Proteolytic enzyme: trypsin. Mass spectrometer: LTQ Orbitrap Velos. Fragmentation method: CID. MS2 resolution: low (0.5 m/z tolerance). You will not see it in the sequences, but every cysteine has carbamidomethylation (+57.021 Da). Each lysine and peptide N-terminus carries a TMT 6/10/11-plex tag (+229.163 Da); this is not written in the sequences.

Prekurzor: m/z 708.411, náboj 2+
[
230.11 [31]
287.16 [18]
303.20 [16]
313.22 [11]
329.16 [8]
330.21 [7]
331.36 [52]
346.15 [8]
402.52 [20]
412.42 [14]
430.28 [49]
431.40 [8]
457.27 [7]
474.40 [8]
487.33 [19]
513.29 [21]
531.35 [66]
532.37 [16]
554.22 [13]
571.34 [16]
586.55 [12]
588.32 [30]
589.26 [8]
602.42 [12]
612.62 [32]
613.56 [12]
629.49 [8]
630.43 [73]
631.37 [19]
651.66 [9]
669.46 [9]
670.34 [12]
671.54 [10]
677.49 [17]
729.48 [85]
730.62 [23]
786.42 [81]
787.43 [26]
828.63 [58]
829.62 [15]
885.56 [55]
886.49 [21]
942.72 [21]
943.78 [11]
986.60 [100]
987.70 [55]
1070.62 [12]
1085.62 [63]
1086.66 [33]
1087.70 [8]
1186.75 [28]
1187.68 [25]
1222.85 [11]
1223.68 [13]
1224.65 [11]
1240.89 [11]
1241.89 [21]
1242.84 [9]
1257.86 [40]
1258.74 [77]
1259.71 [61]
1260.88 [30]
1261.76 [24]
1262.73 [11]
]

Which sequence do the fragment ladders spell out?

The precursor appears at m/z 708.411 with charge 2+; its neutral mass is 1414.807 Da.

y ions, from the C-terminus, starting at water plus a proton (19.018):
y ion 346.15: +327.13 = a gap, left open
y ion 474.40: +128.25 = Q
y ion 588.32: +113.92 = N
y ion 786.42: +198.10 = possibly P + T, or V + V (order not shown)
y ion 885.56: +99.14 = V
y ion 986.60: +101.04 = T
y ion 1085.62: +99.02 = V
From: last y ion; to: whole peptide (MH+); difference: 330.19 = T with the terminal +229.16

b ions, from the N-terminus, starting at a proton (1.007):
b1 331.36: +330.35 = T with the terminal +229.16
b2 430.28: +98.92 = V
b3 531.35: +101.07 = T
b4 630.43: +99.08 = V
b5 729.48: +99.05 = V
b6 828.63: +99.15 = V
b7 942.72: +114.09 = N
b8 1070.62: +127.90 = Q
(MH+ - H2O) less the final b ion: 327.18 = a gap, left open

Partial sequence: TVTVVVNQ(327.13 Da).

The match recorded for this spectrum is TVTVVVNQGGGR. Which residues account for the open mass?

Gap 327.13 -> GGGR (327.166)
The whole peptide comes to 1414.810 Da, against 1414.807 measured.

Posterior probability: 99%
Fragment ions:
- 346.15: y(4)
- 474.40: y(5)
- 588.32: y(6)
- 786.42: y(8)
- 885.56: y(9)
- 986.60: y(10)
- 1085.62: y(11)
- 331.36: b(1)
- 430.28: b(2)
- 531.35: b(3)
- 630.43: b(4)
- 729.48: b(5)
- 828.63: b(6)
- 942.72: b(7)
- 1070.62: b(8)
- 329.16: y(4)-NH3
- 457.27: y(5)-NH3
- 670.34: y(7)-NH3
- 513.29: b(3)-H2O
- 1223.68: b(11)-H2O
- 303.20: a(1)
- 602.42: a(4)
- 431.40: b(2) 13C
- 532.37: b(3) 13C
- 589.26: y(6) 13C
- 631.37: b(4) 13C
- 730.62: b(5) 13C
- 787.43: y(8) 13C
- 829.62: b(6) 13C
- 886.49: y(9) 13C
- 943.78: b(7) 13C
- 987.70: y(10) 13C
- 1086.66: y(11) 13C
- 1224.65: b(11)-H2O 13C